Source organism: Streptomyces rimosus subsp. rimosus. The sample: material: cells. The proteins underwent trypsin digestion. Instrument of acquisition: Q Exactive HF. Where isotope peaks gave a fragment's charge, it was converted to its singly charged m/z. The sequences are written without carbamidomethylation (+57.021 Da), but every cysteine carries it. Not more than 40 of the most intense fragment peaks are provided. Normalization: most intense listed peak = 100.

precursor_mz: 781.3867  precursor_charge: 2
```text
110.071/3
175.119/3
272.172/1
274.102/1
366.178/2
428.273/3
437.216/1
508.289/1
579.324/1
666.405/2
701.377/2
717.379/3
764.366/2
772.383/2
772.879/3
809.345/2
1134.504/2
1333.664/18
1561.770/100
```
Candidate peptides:
  LDHAGGEEPLDRPR	firm
Calculated mass: 1560.7645 Da
Bonds covered: 7 of 13
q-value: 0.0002
Neutral mass: 1560.759 Da
Fragment matches:
```text
110.071/3 imm(H)
175.119/3 y1
272.172/1 y2
274.102/1 ?
366.178/2 b3
428.273/3 y3
437.216/1 b4
508.289/1 ?
579.324/1 int PLDRP
666.405/2 ?
701.377/2 ?
717.379/3 ?
764.366/2 ?
772.383/2 parent-H2O++
772.879/3 parent-NH3++
809.345/2 b8
1134.504/2 b11
1333.664/18 y12
1561.770/100 parent
```